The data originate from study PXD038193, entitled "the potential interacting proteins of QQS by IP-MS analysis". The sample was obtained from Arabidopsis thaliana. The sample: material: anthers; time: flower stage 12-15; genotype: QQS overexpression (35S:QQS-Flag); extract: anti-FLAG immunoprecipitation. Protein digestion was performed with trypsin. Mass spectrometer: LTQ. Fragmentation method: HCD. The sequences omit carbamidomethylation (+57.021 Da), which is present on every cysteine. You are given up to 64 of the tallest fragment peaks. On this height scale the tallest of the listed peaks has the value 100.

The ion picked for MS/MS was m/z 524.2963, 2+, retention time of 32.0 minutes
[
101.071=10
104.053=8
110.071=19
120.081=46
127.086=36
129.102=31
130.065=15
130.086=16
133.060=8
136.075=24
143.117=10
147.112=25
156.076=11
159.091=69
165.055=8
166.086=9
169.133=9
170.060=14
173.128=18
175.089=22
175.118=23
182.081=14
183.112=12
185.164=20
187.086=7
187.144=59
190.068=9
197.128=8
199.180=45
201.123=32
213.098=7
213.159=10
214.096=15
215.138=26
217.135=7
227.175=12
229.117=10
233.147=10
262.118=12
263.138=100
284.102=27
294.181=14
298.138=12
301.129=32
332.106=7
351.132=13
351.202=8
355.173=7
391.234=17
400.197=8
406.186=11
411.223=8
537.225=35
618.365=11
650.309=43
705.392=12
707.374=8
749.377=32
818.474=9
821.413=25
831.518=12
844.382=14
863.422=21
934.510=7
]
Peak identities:
y1 147.11
y2 294.18
y3 351.20
y6 707.37
y7 821.41
b2 227.18
y1-H2O 129.10
y1-NH3 130.09
a2 199.18
immonium Q 101.07
immonium F 120.08
Match: LLNDIQGFK - very strong
Elemental formula: C48H78N12O14
Monoisotopic mass: 1046.5760 Da
Precursor error: +1.9 ppm
Backbone bonds with an ion: 5 of 8
Order not fixed by the main ion series: D4-Q6